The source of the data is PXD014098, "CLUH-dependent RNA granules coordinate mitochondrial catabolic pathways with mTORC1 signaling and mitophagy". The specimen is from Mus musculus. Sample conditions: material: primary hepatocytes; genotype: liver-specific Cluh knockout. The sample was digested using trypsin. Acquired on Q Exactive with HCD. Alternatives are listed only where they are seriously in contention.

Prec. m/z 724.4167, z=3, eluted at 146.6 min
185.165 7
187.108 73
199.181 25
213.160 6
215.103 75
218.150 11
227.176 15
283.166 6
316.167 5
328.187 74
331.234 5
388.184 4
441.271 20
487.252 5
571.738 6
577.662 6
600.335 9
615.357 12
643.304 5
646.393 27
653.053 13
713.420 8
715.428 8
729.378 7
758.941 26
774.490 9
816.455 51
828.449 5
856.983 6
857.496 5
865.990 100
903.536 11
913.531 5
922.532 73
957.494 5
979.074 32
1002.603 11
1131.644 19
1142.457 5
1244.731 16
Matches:
1. DVIIVDSGKIEVEKPFAIAK - 99%
Mods: none | Calculated mass: 2170.2249 Da | Error: +1.5 ppm | Explained intensity: 91% | Protein match: Peptidyl-prolyl cis-trans isomerase B (Ppib, P24369) | Protein positions: 196-215 | Species: Mus musculus | Residues whose order the peaks leave open: D1-V2, G8-K9, P15-A17, A19-K20
Peaks accounted for:
y16^2+	865.990
b2	215.103
b3	328.187
a2	187.108
y17^2+	922.532
y15^2+	816.455
y18^2+	979.074
y6	646.393
y14^2+	758.941
internal II-28	199.181
b4	441.271
y10	1131.644
y11	1244.731
internal II	227.176
y18^3+	653.053
y17^3+	615.357
y8	903.536
y2	218.150
y9	1002.603
y7	774.490
y13^2+	715.428
internal VI-28	185.165
y16-18^2+	856.983
internal VI	213.160
internal PFA	316.167
y17-18^2+	913.531
y3	331.234
internal DSGK	388.184